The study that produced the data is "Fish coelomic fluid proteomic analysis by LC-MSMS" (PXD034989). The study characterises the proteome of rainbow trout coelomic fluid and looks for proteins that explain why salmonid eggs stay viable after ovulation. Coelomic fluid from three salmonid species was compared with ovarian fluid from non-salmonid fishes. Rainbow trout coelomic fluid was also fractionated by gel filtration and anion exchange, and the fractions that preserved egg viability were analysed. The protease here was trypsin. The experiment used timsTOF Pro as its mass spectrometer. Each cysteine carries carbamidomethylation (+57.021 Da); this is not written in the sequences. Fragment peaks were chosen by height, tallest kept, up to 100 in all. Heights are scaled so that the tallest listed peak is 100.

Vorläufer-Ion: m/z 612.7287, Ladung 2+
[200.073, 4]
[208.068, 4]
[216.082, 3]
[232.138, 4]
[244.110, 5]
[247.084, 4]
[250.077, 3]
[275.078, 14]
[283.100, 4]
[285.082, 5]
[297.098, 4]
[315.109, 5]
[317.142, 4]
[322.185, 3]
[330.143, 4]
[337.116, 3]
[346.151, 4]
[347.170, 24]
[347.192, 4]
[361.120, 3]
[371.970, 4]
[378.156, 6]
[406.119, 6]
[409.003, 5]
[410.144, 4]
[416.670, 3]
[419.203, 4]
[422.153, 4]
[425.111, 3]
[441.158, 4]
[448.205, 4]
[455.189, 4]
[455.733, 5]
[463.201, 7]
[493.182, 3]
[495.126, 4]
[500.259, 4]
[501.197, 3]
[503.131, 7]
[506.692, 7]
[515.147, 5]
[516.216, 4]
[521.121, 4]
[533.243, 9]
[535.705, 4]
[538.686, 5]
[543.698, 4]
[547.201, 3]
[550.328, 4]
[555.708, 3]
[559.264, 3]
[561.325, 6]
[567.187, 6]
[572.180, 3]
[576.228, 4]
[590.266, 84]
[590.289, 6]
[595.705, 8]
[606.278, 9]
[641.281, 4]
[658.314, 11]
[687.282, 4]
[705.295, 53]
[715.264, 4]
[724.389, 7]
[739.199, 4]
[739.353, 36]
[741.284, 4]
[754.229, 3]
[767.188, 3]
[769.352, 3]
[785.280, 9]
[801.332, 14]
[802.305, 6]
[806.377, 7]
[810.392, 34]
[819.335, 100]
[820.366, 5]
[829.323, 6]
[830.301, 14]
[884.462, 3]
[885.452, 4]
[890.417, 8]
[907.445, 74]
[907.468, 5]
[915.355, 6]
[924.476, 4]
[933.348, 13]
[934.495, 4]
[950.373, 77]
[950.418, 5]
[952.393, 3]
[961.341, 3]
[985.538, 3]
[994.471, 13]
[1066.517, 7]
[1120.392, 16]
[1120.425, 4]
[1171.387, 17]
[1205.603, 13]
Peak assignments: y2 +GR = 232.138; y3 +D = 347.170; y4 +W = 533.243; y5 +G = 590.266; y6 +D = 705.295; y7 +N = 819.335; y8 +M = 950.373; y9 2+ +C = 555.708; b2 +NC = 275.078; b3 +M = 406.119; y3-NH3 = 330.143; y4-NH3 = 516.216; y6-H2O = 687.282; y7-H2O = 801.332; y7-NH3 = 802.305; y8-NH3 = 933.348; y9-NH3 2+ = 547.201; b4-NH3 = 503.131; a2 = 247.084
Leading candidate: NCMNDGWDGR
Confidence: almost certain
Not ruled out: -
Modified residues: only the fixed ones
Elemental formula: C47H69N17O18S2
Mass error: -1.6 ppm
Intensity explained: 44%
Bond coverage: 8 of 9
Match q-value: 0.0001
Neutral mass: 1223.443 Da
Order not fixed by the main ion series: G9-R10